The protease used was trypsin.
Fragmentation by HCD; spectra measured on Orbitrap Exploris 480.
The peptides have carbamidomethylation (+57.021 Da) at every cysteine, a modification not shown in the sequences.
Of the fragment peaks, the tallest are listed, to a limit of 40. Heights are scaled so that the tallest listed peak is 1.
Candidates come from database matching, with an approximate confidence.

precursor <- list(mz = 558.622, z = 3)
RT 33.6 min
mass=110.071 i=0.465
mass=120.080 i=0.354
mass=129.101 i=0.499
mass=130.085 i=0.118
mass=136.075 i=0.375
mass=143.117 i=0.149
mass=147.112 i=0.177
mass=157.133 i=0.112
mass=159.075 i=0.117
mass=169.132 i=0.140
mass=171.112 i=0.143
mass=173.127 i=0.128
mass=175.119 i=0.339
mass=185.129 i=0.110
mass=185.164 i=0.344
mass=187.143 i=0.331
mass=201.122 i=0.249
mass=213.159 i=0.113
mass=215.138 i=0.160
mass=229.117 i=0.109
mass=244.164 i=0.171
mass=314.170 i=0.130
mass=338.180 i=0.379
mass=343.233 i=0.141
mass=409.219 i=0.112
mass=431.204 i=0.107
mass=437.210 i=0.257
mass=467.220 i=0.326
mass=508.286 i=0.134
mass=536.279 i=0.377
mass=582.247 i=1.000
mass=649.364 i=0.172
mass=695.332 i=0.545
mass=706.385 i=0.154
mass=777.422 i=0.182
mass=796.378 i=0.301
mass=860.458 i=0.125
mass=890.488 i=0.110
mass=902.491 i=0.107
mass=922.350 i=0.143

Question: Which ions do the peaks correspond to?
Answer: 175.12: y1 +R | 338.18: y2 +Y | 467.22: y3 +E | 582.25: y4 +D | 695.33: y5 +L | 796.38: y6 +T | 437.21: b4 | 536.28: b5 +V | 649.36: b6 +I | 706.39: b7 +G | 777.42: b8 +A | 860.46: b9-18 | 159.08: a2 | 409.22: a4 | 508.29: a5 | 143.12: int IG-28 | 171.11: int IG | 185.16: int VI-28 | 187.14: int TL-28 | 201.12: int LD-28 | 213.16: int VI | 215.14: int TL | 229.12: int LD | 110.07: immonium H | 136.08: immonium Y

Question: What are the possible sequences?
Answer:
- GELHVIGATTLDEYR (0.99)

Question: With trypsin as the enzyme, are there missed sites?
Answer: No, none.

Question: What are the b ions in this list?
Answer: b4, b5, b6, b7 and b8.